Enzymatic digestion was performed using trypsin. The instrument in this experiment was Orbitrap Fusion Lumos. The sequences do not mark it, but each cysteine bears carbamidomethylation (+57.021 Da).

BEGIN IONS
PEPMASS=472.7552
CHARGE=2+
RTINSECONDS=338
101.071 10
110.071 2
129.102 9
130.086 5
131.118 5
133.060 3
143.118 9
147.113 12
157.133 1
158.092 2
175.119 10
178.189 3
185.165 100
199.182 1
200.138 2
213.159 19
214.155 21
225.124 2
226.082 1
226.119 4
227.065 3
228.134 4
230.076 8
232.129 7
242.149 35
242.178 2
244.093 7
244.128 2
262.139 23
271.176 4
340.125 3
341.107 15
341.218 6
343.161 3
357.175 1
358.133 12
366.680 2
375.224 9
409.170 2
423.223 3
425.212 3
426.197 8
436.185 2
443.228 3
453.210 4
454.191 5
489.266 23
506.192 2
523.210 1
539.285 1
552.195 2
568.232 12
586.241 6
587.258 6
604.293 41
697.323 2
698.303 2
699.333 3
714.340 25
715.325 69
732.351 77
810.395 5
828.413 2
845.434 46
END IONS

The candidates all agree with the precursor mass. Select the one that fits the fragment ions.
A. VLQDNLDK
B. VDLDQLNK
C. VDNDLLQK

Choose A, VLQDNLDK. Count of matched b and y ions: 11 for A, 3 for B and 3 for C.

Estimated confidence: firm, 99%
Assigned peaks: 101.071 = imm Q | 129.102 = y1-H2O | 130.086 = y1-NH3 | 147.113 = y1 | 185.165 = a2 | 200.138 = int(NL-CO) | 213.159 = b2 | 214.155 = int(LQ-CO) | 228.134 = int(NL) | 230.076 = int(DN) | 242.149 = int(LQ) | 244.093 = int(QD) | 244.128 = y2-H2O | 262.139 = y2 | 341.218 = b3 | 343.161 = int(DNL) | 357.175 = int(LQD) | 358.133 = int(QDN) | 366.680 = y6^2 | 375.224 = y3 | 423.223 = y7^2 | 489.266 = y4 | 604.293 = y5 | 714.340 = y6-H2O | 715.325 = y6-NH3 | 732.351 = y6 | 828.413 = y7-NH3 | 845.434 = y7